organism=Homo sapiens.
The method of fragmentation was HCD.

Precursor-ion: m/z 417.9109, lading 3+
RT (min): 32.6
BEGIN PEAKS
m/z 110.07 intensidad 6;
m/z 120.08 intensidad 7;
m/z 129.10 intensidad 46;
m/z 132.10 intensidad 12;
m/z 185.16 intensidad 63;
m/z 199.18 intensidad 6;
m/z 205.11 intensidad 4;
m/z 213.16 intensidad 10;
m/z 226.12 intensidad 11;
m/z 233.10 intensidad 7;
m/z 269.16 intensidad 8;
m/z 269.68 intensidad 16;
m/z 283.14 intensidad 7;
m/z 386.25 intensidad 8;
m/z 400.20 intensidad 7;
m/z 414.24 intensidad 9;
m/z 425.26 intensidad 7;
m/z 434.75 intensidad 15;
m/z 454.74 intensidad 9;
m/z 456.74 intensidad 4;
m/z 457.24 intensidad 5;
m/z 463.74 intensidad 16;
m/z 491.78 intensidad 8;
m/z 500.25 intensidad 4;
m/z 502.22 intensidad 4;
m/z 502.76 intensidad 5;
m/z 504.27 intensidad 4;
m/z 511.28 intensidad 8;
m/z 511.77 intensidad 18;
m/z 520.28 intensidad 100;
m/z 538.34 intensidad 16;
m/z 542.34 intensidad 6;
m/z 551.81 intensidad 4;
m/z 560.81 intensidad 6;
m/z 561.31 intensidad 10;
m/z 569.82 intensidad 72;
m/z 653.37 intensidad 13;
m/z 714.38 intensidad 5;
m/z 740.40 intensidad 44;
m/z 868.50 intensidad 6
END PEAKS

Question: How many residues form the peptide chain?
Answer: 11 residues long.

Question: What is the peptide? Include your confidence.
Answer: LVGNKSDLRHL (confidence 0.99)

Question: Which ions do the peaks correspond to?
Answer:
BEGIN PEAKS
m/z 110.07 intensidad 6 [immonium H];
m/z 120.08 intensidad 7 [none];
m/z 129.10 intensidad 46 [none];
m/z 132.10 intensidad 12 [y1];
m/z 185.16 intensidad 63 [a2];
m/z 199.18 intensidad 6 [none];
m/z 205.11 intensidad 4 [none];
m/z 213.16 intensidad 10 [b2];
m/z 226.12 intensidad 11 [none];
m/z 233.10 intensidad 7 [none];
m/z 269.16 intensidad 8 [y2];
m/z 269.68 intensidad 16 [y4^2];
m/z 283.14 intensidad 7 [none];
m/z 386.25 intensidad 8 [none];
m/z 400.20 intensidad 7 [none];
m/z 414.24 intensidad 9 [none];
m/z 425.26 intensidad 7 [y3];
m/z 434.75 intensidad 15 [y7^2];
m/z 454.74 intensidad 9 [none];
m/z 456.74 intensidad 4 [none];
m/z 457.24 intensidad 5 [none];
m/z 463.74 intensidad 16 [none];
m/z 491.78 intensidad 8 [y8^2];
m/z 500.25 intensidad 4 [none];
m/z 502.22 intensidad 4 [none];
m/z 502.76 intensidad 5 [none];
m/z 504.27 intensidad 4 [none];
m/z 511.28 intensidad 8 [y9-H2O^2];
m/z 511.77 intensidad 18 [y9-NH3^2];
m/z 520.28 intensidad 100 [y9^2];
m/z 538.34 intensidad 16 [y4];
m/z 542.34 intensidad 6 [none];
m/z 551.81 intensidad 4 [b10-H2O^2];
m/z 560.81 intensidad 6 [b10^2];
m/z 561.31 intensidad 10 [y10-NH3^2];
m/z 569.82 intensidad 72 [y10^2];
m/z 653.37 intensidad 13 [y5];
m/z 714.38 intensidad 5 [b7];
m/z 740.40 intensidad 44 [y6];
m/z 868.50 intensidad 6 [y7]
END PEAKS

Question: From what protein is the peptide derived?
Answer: Ras-related protein Rab-11B (RAB11B, Q15907), residues 121 to 131; the same sequence is also encoded elsewhere (other genes: 1).

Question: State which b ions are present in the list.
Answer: b2, b7 and b10.

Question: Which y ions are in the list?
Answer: y1, y2, y3, y4, y5, y6, y7, y8, y9 and y10.